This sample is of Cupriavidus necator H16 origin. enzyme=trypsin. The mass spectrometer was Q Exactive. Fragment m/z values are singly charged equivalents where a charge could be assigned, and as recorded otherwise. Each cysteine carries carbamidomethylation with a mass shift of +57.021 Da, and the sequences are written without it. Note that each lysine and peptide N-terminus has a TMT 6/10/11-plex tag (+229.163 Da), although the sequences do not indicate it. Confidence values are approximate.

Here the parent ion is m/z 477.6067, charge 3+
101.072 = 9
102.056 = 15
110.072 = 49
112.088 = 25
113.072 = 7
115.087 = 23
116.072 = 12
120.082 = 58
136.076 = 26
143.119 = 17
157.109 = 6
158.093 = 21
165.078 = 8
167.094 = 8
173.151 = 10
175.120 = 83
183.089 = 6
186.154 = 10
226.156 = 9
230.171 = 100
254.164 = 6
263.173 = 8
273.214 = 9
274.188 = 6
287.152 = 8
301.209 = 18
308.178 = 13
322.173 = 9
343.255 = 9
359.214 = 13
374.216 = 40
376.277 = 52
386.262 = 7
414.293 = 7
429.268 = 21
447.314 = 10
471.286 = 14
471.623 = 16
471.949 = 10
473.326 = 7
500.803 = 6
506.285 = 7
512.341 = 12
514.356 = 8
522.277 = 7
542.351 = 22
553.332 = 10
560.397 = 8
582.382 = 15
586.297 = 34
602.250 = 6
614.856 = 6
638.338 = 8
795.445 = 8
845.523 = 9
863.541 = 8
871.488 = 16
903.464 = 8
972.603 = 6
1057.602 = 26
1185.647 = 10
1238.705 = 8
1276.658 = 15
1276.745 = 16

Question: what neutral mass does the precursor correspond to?
1429.798 Da; that is (m/z − 1.00728) times 3.

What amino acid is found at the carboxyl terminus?
R = arginine.

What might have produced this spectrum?
AAGLFRPDAGAR, probability 99%

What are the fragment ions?
| m/z | ion |
|---|---|
| 175.120 | y1 |
| 374.216 | y4 |
| 586.297 | y6 |
| 301.209 | b1 |
| 429.268 | b3 |
| 542.351 | b4 |
| 845.523 | b6 |
| 1057.602 | b8 |
| 157.109 | y1-H2O |
| 158.093 | y1-NH3 |
| 273.214 | a1 |
| 514.356 | a4 |
| 112.088 | immonium R-NH3 |
| 120.082 | immonium F |
| 230.171 | whole tag |

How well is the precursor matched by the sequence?
The calculated m/z equals 477.6070; accordingly, the error equals -0.7 ppm.

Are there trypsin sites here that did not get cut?
None were missed.